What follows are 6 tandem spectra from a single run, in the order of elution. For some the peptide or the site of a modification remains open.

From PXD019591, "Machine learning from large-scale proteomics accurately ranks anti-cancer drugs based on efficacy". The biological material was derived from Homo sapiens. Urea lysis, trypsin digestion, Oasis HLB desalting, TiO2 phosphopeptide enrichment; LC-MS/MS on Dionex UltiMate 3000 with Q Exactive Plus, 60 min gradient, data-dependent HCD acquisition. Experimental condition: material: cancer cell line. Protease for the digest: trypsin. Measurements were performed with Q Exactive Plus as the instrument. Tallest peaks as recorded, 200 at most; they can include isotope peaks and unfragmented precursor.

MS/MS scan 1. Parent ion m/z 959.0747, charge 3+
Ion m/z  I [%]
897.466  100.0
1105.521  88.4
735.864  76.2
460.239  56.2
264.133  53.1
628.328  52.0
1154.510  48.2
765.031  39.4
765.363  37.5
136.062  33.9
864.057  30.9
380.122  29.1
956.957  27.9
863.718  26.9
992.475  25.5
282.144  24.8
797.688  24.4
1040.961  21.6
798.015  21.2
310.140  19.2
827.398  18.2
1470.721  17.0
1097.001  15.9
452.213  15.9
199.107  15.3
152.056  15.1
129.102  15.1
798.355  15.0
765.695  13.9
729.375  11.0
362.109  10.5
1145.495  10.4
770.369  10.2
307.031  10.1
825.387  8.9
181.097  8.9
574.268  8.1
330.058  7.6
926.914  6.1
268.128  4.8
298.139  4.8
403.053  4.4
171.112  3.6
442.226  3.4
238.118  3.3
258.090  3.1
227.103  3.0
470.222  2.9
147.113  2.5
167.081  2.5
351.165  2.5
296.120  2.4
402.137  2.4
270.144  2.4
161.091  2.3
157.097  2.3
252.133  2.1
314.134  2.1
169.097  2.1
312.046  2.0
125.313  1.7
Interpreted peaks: 129.102 -> y1-H2O, 147.113 -> y1, 169.097 -> internal PA, 171.112 -> internal PT-CO, 181.097 -> internal PT-H2O, 199.107 -> internal PT, 227.103 -> internal PE, 252.133 -> internal PAT-H2O, 258.090 -> internal PC[+57.0215], 268.128 -> b3-H3PO4, 270.144 -> internal PAT, 298.139 -> internal PEA, 314.134 -> internal PSE, 442.226 -> y4-H2O, 460.239 -> y4, 470.222 -> b5-H3PO4, 574.268 -> internal PC[+57.0215]TSK, 628.328 -> y6, 729.375 -> y7, 735.864 -> y14++, 770.369 -> y15-H3PO4++, 827.398 -> y16-H3PO4++, 897.466 -> y9, 926.914 -> y17++, 956.957 -> y19-H3PO4++, 992.475 -> y20-H3PO4++, 1105.521 -> y22-H3PO4++, 1145.495 -> y22-H2O++, 1154.510 -> y22++, 1470.721 -> y14
Matches:
1. TS[+79.9663]PTTPEASATNS[+79.9663]PC[+57.0215]TSKPATPAPSEK, 75%
2. T[+79.9663]SPTTPEASATNS[+79.9663]PC[+57.0215]TSKPATPAPSEK, 10%
3. TSPTT[+79.9663]PEASATNS[+79.9663]PC[+57.0215]TSKPATPAPSEK, 10%
From protein: Chromodomain-helicase-DNA-binding protein 3 (CHD3, Q12873)

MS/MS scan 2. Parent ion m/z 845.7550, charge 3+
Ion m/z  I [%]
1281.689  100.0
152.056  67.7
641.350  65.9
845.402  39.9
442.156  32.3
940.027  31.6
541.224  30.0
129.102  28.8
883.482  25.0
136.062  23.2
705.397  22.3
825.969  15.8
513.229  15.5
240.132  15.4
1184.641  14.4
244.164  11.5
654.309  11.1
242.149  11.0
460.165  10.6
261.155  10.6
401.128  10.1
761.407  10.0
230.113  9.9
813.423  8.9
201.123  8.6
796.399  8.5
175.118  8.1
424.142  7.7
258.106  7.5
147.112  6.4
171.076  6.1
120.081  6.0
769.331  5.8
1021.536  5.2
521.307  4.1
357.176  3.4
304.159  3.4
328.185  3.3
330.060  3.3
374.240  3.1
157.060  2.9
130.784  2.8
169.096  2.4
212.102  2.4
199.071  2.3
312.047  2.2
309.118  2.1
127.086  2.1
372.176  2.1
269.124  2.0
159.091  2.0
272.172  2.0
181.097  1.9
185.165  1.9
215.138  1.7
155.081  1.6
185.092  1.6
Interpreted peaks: 120.081 -> imm(F), 129.102 -> y1-H2O, 147.112 -> y1, 157.060 -> b2-H3PO4, 201.123 -> internal LS, 212.102 -> internal QT-H2O, 230.113 -> internal QT, 242.149 -> internal IQ, 258.106 -> b3-H3PO4, 261.155 -> y2, 328.185 -> internal DVL, 357.176 -> internal DIQ, 374.240 -> y3, 460.165 -> b5-H3PO4, 521.307 -> y4, 641.350 -> y11++, 705.397 -> y12++, 825.969 -> y14++, 883.482 -> y15++, 940.027 -> y16++, 1184.641 -> y10, 1281.689 -> y11
Matches:
1. S[+79.9663]STSDVLDIQKPPLSHQTFLNK, 40%
2. SS[+79.9663]TSDVLDIQKPPLSHQTFLNK, 35%
3. SSTS[+79.9663]DVLDIQKPPLSHQTFLNK, 15%
4. SST[+79.9663]SDVLDIQKPPLSHQTFLNK, 10%
From protein: Tyrosine-protein phosphatase non-receptor type 13 (PTPN13, Q12923)

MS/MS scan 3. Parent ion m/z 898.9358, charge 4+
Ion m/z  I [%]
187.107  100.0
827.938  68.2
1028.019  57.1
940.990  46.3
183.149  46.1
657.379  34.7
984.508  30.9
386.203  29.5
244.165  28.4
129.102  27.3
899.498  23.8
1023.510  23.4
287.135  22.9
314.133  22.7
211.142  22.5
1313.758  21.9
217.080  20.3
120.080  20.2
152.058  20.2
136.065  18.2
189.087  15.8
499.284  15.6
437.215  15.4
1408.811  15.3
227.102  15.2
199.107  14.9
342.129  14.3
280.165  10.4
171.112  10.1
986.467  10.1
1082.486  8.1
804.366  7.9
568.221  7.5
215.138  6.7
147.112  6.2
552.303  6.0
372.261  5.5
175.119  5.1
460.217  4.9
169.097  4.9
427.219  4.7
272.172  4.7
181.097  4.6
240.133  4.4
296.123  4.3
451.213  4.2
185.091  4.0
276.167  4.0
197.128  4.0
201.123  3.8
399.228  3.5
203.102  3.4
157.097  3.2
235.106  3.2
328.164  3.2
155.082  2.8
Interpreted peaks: 120.080 -> imm(F), 129.102 -> y1-H2O, 147.112 -> y1, 157.097 -> internal SP-CO, 171.112 -> internal GI, 181.097 -> internal PT-H2O, 183.149 -> internal PL-CO, 185.091 -> internal SP, 189.087 -> a2, 199.107 -> internal PT, 201.123 -> internal IS, 211.142 -> internal PL, 217.080 -> b2, 227.102 -> internal EP, 244.165 -> y2, 296.123 -> b3-H2O, 314.133 -> b3, 342.129 -> internal PED, 372.261 -> y3, 427.219 -> b4, 460.217 -> internal PTFN, 552.303 -> y10++, 568.221 -> internal PEPED, 657.379 -> y12++, 827.938 -> y15++, 940.990 -> y17++, 984.508 -> y18++, 1028.019 -> y19++, 1313.758 -> y12
Matches:
1. SEPLPTFNQFS[+79.9663]PISSPEPEDPIKDNGFGIKPK, 80%
2. SEPLPT[+79.9663]FNQFSPISSPEPEDPIKDNGFGIKPK, 10%
From protein: Zinc finger protein 592 (ZNF592, Q92610)

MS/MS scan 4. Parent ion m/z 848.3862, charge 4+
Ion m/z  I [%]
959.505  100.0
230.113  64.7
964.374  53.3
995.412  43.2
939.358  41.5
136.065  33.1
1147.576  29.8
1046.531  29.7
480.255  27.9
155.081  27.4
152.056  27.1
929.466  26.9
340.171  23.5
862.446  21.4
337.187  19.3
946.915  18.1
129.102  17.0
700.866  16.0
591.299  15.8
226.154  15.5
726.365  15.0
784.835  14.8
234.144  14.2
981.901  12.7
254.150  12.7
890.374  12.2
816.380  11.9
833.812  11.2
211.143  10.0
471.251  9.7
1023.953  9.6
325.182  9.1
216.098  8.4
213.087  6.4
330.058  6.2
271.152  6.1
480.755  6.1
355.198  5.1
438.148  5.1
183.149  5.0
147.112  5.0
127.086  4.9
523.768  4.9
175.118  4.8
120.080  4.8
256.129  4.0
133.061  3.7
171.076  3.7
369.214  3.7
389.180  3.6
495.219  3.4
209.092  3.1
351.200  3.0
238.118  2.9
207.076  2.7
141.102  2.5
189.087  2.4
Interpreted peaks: 127.086 -> internal PG-CO, 129.102 -> y1-H2O, 147.112 -> y1, 155.081 -> internal PG, 171.076 -> internal TS-H2O, 183.149 -> internal LP-CO, 189.087 -> internal TS, 211.143 -> internal LP, 234.144 -> y2, 238.118 -> internal PGT-H2O, 254.150 -> internal PGV, 256.129 -> internal PGT, 271.152 -> b2, 340.171 -> b3-H3PO4, 355.198 -> internal PGVT, 369.214 -> internal PGTL, 438.148 -> b3, 471.251 -> y9-H2O++, 480.255 -> y9++, 480.755 -> y9++ 13C, 523.768 -> y10++, 591.299 -> y5, 700.866 -> y14++, 784.835 -> b13-H3PO4++, 833.812 -> b13++, 862.446 -> y8, 890.374 -> b15-H3PO4++, 939.358 -> b15++, 946.915 -> b16-H3PO4++, 959.505 -> y9, 964.374 -> b8-H3PO4, 1023.953 -> b18-H3PO4++, 1046.531 -> y10, 1147.576 -> y11
Matches:
1. RNS[+79.9663]PM[+15.9949]AQT[+79.9663]PPC[+57.0215]HLPNIPGVTSPGTLIEDSK, 90%
Explained intensity: 63% | From protein: Eukaryotic translation initiation factor 4E-binding protein 2 (EIF4EBP2, Q13542)

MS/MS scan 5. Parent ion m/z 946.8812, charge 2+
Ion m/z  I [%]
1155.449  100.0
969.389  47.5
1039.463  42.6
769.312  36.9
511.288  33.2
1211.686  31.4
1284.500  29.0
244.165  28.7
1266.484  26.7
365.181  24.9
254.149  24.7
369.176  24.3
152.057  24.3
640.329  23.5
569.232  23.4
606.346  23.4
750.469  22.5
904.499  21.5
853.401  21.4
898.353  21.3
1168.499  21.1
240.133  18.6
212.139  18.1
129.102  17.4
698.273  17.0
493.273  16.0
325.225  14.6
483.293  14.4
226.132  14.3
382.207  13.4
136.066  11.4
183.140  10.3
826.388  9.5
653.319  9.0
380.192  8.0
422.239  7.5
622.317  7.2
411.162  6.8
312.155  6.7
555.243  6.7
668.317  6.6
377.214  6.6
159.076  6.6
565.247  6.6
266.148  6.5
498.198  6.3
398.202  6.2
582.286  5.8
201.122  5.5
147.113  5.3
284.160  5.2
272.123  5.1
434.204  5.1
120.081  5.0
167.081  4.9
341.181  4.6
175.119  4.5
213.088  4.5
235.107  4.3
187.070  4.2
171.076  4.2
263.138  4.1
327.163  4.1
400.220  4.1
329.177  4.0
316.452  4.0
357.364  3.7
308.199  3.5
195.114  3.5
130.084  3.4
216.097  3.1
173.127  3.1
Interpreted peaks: 129.102 -> y1-H2O, 130.084 -> y1-NH3, 147.113 -> y1, 159.076 -> b2, 173.127 -> internal SL-CO, 187.070 -> internal EG, 201.122 -> internal SL, 244.165 -> y2, 254.149 -> b3-H2O, 272.123 -> internal AEA, 329.177 -> b4, 398.202 -> b5-H3PO4, 400.220 -> y4-H3PO4, 411.162 -> y3, 498.198 -> y4, 511.288 -> b6-H3PO4, 569.232 -> y5, 640.329 -> b7-H3PO4, 698.273 -> y6, 769.312 -> y7, 826.388 -> b9-H3PO4, 898.353 -> y8, 969.389 -> y9, 1155.449 -> y11, 1266.484 -> y12-H2O, 1284.500 -> y12
Matches:
1. ASLGS[+79.9663]LEGEAEAEASS[+79.9663]PK, 95%
Explained intensity: 48% | From protein: Neuroblast differentiation-associated protein AHNAK (AHNAK, Q09666)

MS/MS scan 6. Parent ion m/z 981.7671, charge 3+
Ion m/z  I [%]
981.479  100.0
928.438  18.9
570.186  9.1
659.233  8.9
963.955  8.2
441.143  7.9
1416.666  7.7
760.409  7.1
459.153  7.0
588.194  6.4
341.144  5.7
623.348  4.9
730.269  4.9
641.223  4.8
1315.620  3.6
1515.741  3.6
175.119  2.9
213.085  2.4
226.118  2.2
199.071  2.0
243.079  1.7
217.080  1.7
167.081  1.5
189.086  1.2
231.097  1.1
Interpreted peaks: 175.119 -> y1, 189.086 -> internal DT-CO, 199.071 -> internal DT-H2O, 213.085 -> internal TE-H2O, 217.080 -> internal DT, 226.118 -> internal PQ, 231.097 -> internal TE, 243.079 -> b2, 341.144 -> internal PQD, 441.143 -> b4-H2O, 459.153 -> b4, 570.186 -> b5-H2O, 588.194 -> b5, 623.348 -> y5, 641.223 -> b6-H2O, 659.233 -> b6, 730.269 -> b7, 760.409 -> y6, 928.438 -> y15++, 963.955 -> y16++, 1315.620 -> y10, 1416.666 -> y11, 1515.741 -> y12
Matches:
1. [-17.0265]-QMDTEAAASEAPQDVTY[+79.9663]AQLHSFTLR, 99%
Explained intensity: 55% | From protein: Leukocyte immunoglobulin-like receptor subfamily B member 4 (LILRB4, Q8NHJ6)